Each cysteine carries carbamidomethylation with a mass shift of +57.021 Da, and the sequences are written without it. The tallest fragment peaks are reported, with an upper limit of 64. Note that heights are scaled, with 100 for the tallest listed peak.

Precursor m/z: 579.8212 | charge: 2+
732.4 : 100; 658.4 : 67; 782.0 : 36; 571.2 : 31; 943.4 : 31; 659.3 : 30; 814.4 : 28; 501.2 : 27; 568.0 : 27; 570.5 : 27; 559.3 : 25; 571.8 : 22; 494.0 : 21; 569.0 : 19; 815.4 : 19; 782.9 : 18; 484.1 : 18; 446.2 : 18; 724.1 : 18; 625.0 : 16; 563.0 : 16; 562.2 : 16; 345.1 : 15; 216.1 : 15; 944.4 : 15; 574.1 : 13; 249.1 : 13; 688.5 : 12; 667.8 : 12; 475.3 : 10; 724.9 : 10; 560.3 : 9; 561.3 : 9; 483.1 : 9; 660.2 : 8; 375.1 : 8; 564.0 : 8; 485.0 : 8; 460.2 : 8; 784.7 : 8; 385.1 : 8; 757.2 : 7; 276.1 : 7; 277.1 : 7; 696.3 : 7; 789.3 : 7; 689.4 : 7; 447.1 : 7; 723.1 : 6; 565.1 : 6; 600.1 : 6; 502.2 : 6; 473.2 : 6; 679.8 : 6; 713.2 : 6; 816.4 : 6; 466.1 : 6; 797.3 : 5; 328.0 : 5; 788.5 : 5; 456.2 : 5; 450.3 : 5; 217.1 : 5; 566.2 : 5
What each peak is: 276.1 [y2], 375.1 [y3], 446.2 [y4], 559.3 [y5], 658.4 [y6], 814.4 [y8], 943.4 [y9], 216.1 [b2], 345.1 [b3], 501.2 [b5], 600.1 [b6], 713.2 [b7], 328.0 [b3-NH3], 385.1 [b4-NH3], 483.1 [b5-H2O], 484.1 [b5-NH3], 696.3 [b7-NH3], 473.2 [a5], 571.2 [precursor-H2O 2+], 447.1 [y4 isotope], 502.2 [b5 isotope], 560.3 [y5 isotope], 659.3 [y6 isotope], 815.4 [y8 isotope], 944.4 [y9 isotope]
Putative IDs:
#1 TNEGVVLAVEK 99%
PTMs: none
Molecular formula: C50H87N13O18
Monoisotopic mass: 1157.6292 Da
Precursor error: -1.2 ppm
Intensity explained: 44%

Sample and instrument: For digestion, trypsin was used. The spectra were recorded with CID fragmentation. Fragment m/z values are accurate only to about 0.5.